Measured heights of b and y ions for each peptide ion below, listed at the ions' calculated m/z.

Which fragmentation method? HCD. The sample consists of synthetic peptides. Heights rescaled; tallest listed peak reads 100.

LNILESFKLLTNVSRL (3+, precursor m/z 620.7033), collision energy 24
132.1019	10	y1
228.1343	81	b2
288.2030	2	y2
341.2183	40	b3
345.2007	8	y6^2
375.2350	15	y3
454.3024	8	b4
474.3035	6	y4
522.3322	8	y9^2
529.8159	4	b9^2
583.3450	10	b5
586.3579	4	b10^2
588.3464	19	y5
595.8664	17	y10^2
636.8817	2	b11^2
639.3824	54	y11^2
670.3770	2	b6
689.3940	31	y6
693.9032	2	b12^2
703.9037	73	y12^2
760.4457	100	y13^2
802.4781	12	y7
816.9878	81	y14^2
865.0040	4	b15^2
874.0093	29	y15^2
915.5622	8	y8
1043.6571	4	y9
1058.6245	6	b9

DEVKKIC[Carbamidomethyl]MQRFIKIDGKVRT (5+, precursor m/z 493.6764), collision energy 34
120.0655	29	y1
245.0768	40	b2
252.1686	6	y4^2
276.1666	10	y2
280.6794	100	y5^2
338.1928	7	y6^2
344.1452	6	b3
357.2133	5	b6^2
375.2350	61	y3
394.7349	5	y7^2
430.2215	1	b10^3
444.9419	2	y11^3
458.7823	3	y8^2
487.6281	3	y12^3
503.3300	16	y4
516.9390	2	b12^3
531.3082	38	y13^3
559.6373	6	b13^3
560.3515	29	y5
584.6518	18	y14^3
588.8586	2	y10^2
597.3320	5	b14^3
600.3351	3	b5
622.3464	19	y15^3
635.6743	11	b15^3
665.0448	31	y16^3
675.3784	15	y6
707.7431	7	y17^3
774.9049	5	b12^2
782.4363	4	b19^3
788.4625	5	y7
838.9524	2	b13^2
876.4740	5	y14^2
916.5574	2	y8
933.0161	2	y15^2

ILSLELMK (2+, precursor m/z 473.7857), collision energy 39
147.1128	55	y1
227.1754	32	b2
278.1533	93	y2
314.2074	9	b3
391.2374	65	y3
520.2800	35	y4
556.3341	4	b5
633.3640	17	y5
720.3961	100	y6
833.4801	34	y7

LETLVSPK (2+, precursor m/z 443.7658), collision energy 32
147.1128	10	y1
243.1339	37	b2
244.1656	73	y2
331.1976	60	y3
344.1816	9	b3
387.2238	2	y7^2
430.2660	21	y4
543.3501	18	y5
644.3978	100	y6
773.4404	36	y7

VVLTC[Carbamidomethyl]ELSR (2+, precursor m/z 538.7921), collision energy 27
175.1190	3	y1
199.1441	59	b2
262.1510	5	y2
312.2282	9	b3
332.6578	4	y5^2
375.2350	4	y3
383.1816	7	y6^2
413.2758	4	b4
439.7237	26	y7^2
489.2579	4	y8^2
504.2776	7	y4
664.3083	32	y5
765.3560	58	y6
878.4400	100	y7
977.5084	7	y8

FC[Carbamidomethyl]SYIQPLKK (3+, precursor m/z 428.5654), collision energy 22
147.1128	3	y1
243.1759	13	y4^2
275.2078	6	y2
307.2052	1	y5^2
308.1064	17	b2
363.7473	3	y6^2
388.2918	3	y3
395.1384	4	b3
445.2789	4	y7^2
485.3446	100	y4
488.7949	57	y8^2
558.2017	27	b4
568.8102	39	y9^2
613.4032	8	y5
671.2858	18	b5
726.4872	7	y6
799.3444	1	b6
889.5505	1	y7

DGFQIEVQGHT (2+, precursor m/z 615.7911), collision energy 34
120.0655	43	y1
173.0557	16	b2
257.1244	76	y2
314.1459	74	y3
320.1241	97	b3
442.2045	61	y4
448.1827	48	b4
456.2327	9	y8^2
541.2729	62	y5
561.2667	12	b5
670.3155	100	y6
783.3995	89	y7
911.4581	28	y8

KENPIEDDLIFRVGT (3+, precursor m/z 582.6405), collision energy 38
120.0655	4	y1
177.0870	2	y2
258.1448	5	b2
276.1554	1	y3
346.7081	1	y6^2
372.1878	18	b3
432.2565	13	y4
469.2405	9	b4
579.3250	100	y5
582.3246	14	b5
692.4090	51	y6
711.3672	5	b6
805.4930	8	y7
826.3941	6	b7
920.5200	3	y8
941.4211	32	b8
1035.5470	3	y9
1054.5051	9	b9
1164.5895	2	y10

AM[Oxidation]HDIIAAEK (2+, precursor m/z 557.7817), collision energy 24
147.1128	24	y1
219.0798	21	b2
347.1925	8	y3
356.1387	9	b3
418.2296	9	y4
448.7455	100	y8^2
471.1656	8	b4
522.2631	15	y9^2
531.3137	8	y5
584.2497	11	b5
644.3978	16	y6
697.3338	8	b6
759.4247	23	y7
839.4080	11	b8
896.4836	62	y8
968.4506	8	b9

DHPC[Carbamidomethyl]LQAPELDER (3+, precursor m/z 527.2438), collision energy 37
175.1190	24	y1
253.0931	28	b2
255.5919	3	b4^2
304.1616	100	y2
312.1339	3	b5^2
350.1459	4	b3
376.1632	3	b6^2
379.6876	31	y6^2
419.1885	11	y3
510.1765	50	b4
532.2725	36	y4
623.2606	31	b5
661.3151	42	y5
751.3192	25	b6
758.3679	94	y6
822.3563	10	b7
829.4050	18	y7
957.4636	1	y8

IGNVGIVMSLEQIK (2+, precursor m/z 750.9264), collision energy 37
147.1128	14	y1
171.1128	30	b2
260.1969	12	y2
285.1557	100	b3
384.2242	12	b4
388.2554	21	y3
441.2456	16	b5
517.2980	26	y4
554.3297	5	b6
630.3821	14	y5
717.4141	30	y6
848.4546	42	y7
947.5230	53	y8
1060.6071	10	y9
1117.6285	44	y10
1216.6970	4	y11

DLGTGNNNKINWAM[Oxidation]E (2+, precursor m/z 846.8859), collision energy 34
148.0604	18	y1
229.1183	45	b2
286.1397	23	b3
295.0958	100	y2
366.1329	32	y3
552.2123	8	y4
568.2637	4	y9^2
625.2852	2	y10^2
664.3231	3	b12^2
672.2947	5	b7
699.8417	2	b13^2
786.3376	4	b8
907.4342	5	y7
914.4326	5	b9
1027.5167	12	b10
1135.5200	3	y9
1141.5596	11	b11
1306.5845	3	y11